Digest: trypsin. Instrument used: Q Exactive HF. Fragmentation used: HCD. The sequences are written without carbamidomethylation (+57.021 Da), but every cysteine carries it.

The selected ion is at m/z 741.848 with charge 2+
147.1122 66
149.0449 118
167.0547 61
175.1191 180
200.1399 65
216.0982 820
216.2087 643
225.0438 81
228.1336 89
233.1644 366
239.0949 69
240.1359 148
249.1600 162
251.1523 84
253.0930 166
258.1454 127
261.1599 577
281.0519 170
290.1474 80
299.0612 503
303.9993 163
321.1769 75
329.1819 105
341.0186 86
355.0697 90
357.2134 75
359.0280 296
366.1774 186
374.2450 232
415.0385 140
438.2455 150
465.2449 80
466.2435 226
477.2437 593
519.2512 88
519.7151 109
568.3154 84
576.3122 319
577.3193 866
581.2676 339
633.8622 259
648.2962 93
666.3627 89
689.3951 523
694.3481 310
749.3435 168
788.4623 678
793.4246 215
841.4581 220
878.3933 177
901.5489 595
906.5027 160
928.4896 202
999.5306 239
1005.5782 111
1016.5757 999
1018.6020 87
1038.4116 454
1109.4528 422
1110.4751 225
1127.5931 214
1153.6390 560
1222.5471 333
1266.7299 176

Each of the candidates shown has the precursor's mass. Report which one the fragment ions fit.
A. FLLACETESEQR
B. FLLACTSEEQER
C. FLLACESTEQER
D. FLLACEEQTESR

The answer is A, FLLACETESEQR. In terms of matched b and y ions, the counts are 11 for A, 8 for B, 9 for C and 9 for D.

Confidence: very strong, 99%
Explained peaks:
y1+ 175.12
a2+ 233.16
b2+ 261.16
b3+ 374.25
y4+ 519.25
y8++ 519.72
y5+ 648.30
y6+ 749.34
y7+ 878.39
y8+ 1038.41
y9+ 1109.45
y10+ 1222.55